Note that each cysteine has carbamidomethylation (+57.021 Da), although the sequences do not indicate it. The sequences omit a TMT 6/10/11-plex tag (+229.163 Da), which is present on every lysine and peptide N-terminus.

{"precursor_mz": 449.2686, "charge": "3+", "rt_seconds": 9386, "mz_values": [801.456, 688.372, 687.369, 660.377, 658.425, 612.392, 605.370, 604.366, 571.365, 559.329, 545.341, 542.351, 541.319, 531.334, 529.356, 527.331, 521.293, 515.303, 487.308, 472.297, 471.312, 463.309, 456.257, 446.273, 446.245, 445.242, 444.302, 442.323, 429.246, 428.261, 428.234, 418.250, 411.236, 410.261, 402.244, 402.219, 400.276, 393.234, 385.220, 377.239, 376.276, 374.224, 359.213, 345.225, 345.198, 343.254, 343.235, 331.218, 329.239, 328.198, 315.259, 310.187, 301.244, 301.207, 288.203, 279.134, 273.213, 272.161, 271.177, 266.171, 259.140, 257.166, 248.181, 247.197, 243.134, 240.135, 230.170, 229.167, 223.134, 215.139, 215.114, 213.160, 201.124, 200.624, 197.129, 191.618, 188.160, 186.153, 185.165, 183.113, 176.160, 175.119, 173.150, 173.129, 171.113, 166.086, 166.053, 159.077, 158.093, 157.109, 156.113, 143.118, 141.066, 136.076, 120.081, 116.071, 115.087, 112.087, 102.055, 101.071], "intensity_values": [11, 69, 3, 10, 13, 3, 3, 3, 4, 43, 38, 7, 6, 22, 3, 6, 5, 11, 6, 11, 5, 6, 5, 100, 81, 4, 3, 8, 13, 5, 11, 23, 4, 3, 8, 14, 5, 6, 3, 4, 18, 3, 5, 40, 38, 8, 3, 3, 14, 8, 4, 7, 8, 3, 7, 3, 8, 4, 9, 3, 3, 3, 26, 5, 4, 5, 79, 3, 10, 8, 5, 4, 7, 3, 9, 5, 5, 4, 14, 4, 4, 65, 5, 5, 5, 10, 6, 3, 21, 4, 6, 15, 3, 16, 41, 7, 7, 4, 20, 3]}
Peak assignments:
- 102.055: immonium E
- 112.087: immonium R-NH3
- 141.066: int TG-H2O
- 143.118: int GI-CO
- 157.109: y1-H2O+
- 158.093: y1-NH3+
- 159.077: int TG
- 171.113: int GI
- 173.129: int VT-CO
- 175.119: y1+
- 183.113: int VT-H2O
- 185.165: int LV-CO
- 197.129: int TI-H2O
- 201.124: int VT
- 213.160: int LV
- 215.139: int TI
- 230.170: whole tag
- 243.134: int IE
- 271.177: y2-NH3+
- 272.161: int TGI
- 288.203: y2+
- 328.198: y3-NH3+
- 345.198: b1+
- 345.225: y3+
- 418.250: a2+
- 428.234: b2-H2O+
- 428.261: y4-H2O+
- 429.246: y4-NH3+
- 446.245: b2+
- 446.273: y4+
- 527.331: y5-H2O+
- 531.334: a3+
- 541.319: b3-H2O+
- 545.341: y5+
- 559.329: b3+
- 658.425: y6+
- 660.377: a4+
- 688.372: b4+
- 801.456: b5+
Suggested sequence: DTIELVTGIR [99%]
PTMs: only the fixed ones; Elemental formula: C56[13C]4H105N14[15N]O19; Monoisotopic mass: 1344.7816 Da; Precursor error: +1.8 ppm; Explained intensity: 67%; Backbone bonds with an ion: 9 of 9; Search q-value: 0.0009; Residues the ladder does not order: none

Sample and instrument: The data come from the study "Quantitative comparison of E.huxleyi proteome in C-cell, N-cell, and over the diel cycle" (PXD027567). The biological source of the sample is Emiliania huxleyi. The digestion used trypsin. Fragmentation by HCD; spectra measured on Q Exactive HF.